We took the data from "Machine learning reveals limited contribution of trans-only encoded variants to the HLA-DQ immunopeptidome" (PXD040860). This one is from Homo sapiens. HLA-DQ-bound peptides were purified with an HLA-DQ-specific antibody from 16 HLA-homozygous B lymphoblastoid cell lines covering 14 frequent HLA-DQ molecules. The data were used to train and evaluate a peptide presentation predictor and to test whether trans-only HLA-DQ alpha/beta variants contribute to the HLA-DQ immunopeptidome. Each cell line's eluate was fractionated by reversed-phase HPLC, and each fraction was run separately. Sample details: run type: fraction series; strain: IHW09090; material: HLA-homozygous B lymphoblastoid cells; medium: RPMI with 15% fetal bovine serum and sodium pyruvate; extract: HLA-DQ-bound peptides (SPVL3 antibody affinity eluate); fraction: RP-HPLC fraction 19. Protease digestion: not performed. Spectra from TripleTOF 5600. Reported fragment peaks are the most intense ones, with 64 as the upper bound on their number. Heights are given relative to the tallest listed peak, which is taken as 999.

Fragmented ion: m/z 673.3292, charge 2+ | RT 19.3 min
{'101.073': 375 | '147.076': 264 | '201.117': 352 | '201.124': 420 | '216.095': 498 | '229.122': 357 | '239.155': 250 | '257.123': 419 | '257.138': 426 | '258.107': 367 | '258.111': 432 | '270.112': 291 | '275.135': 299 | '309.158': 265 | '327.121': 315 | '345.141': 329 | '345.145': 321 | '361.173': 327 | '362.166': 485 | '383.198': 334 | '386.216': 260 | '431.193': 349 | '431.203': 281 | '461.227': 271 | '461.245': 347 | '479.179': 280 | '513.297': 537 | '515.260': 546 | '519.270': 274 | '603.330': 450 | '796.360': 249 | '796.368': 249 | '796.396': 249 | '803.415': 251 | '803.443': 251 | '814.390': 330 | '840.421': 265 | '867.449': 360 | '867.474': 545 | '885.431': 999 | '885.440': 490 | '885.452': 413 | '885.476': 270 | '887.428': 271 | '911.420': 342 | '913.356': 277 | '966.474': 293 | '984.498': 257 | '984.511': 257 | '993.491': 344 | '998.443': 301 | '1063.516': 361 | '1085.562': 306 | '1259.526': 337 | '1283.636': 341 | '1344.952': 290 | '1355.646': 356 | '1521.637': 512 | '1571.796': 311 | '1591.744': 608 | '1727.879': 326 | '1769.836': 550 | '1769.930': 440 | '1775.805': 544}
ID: DLDQASLAAVSQQ, 90%
Modified residues: none | Molecular formula: C55H92N16O23 | Mass error: -6.1 ppm | Intensity explained: 24% | Bonds covered: 7 of 12 | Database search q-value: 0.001 | Source protein: Talin-1 (TLN1, Q9Y490) | Protein's organism: Homo sapiens | Order not fixed by the main ion series: D1-L2, D3-A5, S6-A8
Peak assignments:
{'101.073': 375 (none) | '147.076': 264 (y1) | '201.117': 352 (none) | '201.124': 420 (a2) | '216.095': 498 (none) | '229.122': 357 (b2) | '239.155': 250 (none) | '257.123': 419 (y2-H2O) | '257.138': 426 (none) | '258.107': 367 (y2-NH3) | '258.111': 432 (none) | '270.112': 291 (none) | '275.135': 299 (y2) | '309.158': 265 (none) | '327.121': 315 (none) | '345.141': 329 (y3-NH3) | '345.145': 321 (none) | '361.173': 327 (none) | '362.166': 485 (y3) | '383.198': 334 (none) | '386.216': 260 (none) | '431.193': 349 (none) | '431.203': 281 (none) | '461.227': 271 (y4) | '461.245': 347 (none) | '479.179': 280 (none) | '513.297': 537 (none) | '515.260': 546 (none) | '519.270': 274 (none) | '603.330': 450 (none) | '796.360': 249 (none) | '796.368': 249 (none) | '796.396': 249 (none) | '803.415': 251 (y8) | '803.443': 251 (none) | '814.390': 330 (b8) | '840.421': 265 (none) | '867.449': 360 (none) | '867.474': 545 (none) | '885.431': 999 (b9) | '885.440': 490 (none) | '885.452': 413 (none) | '885.476': 270 (none) | '887.428': 271 (none) | '911.420': 342 (none) | '913.356': 277 (none) | '966.474': 293 (b10-H2O) | '984.498': 257 (b10) | '984.511': 257 (y10-H2O) | '993.491': 344 (none) | '998.443': 301 (none) | '1063.516': 361 (none) | '1085.562': 306 (none) | '1259.526': 337 (none) | '1283.636': 341 (none) | '1344.952': 290 (none) | '1355.646': 356 (none) | '1521.637': 512 (none) | '1571.796': 311 (none) | '1591.744': 608 (none) | '1727.879': 326 (none) | '1769.836': 550 (none) | '1769.930': 440 (none) | '1775.805': 544 (none)}